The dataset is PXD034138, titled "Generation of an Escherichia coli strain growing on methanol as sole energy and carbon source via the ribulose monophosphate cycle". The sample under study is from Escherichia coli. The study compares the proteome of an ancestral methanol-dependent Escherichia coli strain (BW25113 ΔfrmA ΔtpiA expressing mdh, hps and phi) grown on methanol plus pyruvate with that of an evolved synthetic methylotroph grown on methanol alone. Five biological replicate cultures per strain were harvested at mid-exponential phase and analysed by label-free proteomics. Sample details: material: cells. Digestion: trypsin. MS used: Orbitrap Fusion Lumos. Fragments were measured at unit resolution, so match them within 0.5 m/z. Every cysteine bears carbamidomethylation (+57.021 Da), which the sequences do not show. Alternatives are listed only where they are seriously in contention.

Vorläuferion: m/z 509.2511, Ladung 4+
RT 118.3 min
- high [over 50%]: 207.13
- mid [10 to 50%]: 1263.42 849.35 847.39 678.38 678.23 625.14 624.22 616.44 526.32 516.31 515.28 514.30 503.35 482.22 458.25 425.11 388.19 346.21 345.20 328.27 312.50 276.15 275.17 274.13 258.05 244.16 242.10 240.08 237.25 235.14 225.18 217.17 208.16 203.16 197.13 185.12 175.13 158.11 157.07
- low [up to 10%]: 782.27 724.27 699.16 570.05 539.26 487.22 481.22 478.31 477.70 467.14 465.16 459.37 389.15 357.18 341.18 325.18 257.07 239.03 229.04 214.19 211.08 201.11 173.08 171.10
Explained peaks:
y1	175.13
y2	274.13
y3	345.20
y3(2+)	173.08
y4	458.25
y5	515.28
y6	678.38
b2	275.17
b5	624.22
b5(2+)	312.50
y1-H2O	157.07
b8-H2O	849.35
a4	481.22
b2-H2O or y2-NH3	257.07
y5+i	516.31
b5+i	625.14
Sequence: HHAYDVGSFLDNYGIAVR
Posterior probability: 99%
Other contenders: none in contention
Theoretical neutral mass: 2032.9755 Da | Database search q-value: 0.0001 | Taxon: Escherichia coli | Measured neutral mass: 2032.975 Da | Order not shown by the fragments: A3-D5, V6-N12